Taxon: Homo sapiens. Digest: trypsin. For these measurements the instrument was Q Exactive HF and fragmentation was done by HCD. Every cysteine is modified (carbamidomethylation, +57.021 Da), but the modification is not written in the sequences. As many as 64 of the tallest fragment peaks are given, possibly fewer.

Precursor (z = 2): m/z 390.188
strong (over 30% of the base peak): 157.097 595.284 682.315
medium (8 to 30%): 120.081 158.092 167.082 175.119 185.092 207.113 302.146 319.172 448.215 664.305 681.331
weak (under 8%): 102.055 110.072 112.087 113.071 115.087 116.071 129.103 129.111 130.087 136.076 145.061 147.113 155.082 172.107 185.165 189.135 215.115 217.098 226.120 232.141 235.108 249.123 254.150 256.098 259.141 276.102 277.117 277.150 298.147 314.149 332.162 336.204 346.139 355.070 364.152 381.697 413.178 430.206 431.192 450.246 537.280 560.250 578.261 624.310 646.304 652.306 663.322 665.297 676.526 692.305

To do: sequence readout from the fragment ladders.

Precursor neutral mass is 778.361 Da (m/z 390.188, charge state 2+).

y-ion ladder, read starting at the C-terminus, from H2O plus a proton (19.018):
y1 175.119: +156.101 = R
y2 232.141: +57.022 = G
y3 319.172: +87.031 = S
y4 448.215: +129.043 = E
y5 595.284: +147.069 = F
y6 682.315: +87.031 = S
Remainder from the last y ion to MH+: 97.05 = P

The b series is read from the N-terminus and starts from a proton (1.007):
b2 185.092: +184.085 = a gap, perhaps P + S
b3 332.162: +147.070 = F

The matched peptide is PSFESGR, calculated mass 778.361 Da.

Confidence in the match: very high
Peak labels: {"102.055": "Imm-E", "112.087": "Imm-R-NH3", "120.081": "Imm-F", "145.061": "SG internal", "157.097": "a2", "158.092": "y1-NH3", "167.082": "b2-H2O", "175.119": "y1", "185.092": "b2", "207.113": "SF-CO internal", "215.115": "y2-NH3", "217.098": "SF-H2O internal", "232.141": "y2", "235.108": "SF internal", "249.123": "FE-CO internal", "277.117": "FE internal", "298.147": "y5²⁺", "302.146": "y3-NH3", "314.149": "b3-H2O", "319.172": "y3", "332.162": "b3", "346.139": "SFE-H2O internal", "364.152": "SFE internal", "430.206": "y4-H2O", "431.192": "y4-NH3", "448.215": "y4", "578.261": "y5-NH3", "595.284": "y5", "664.305": "y6-H2O", "682.315": "y6"}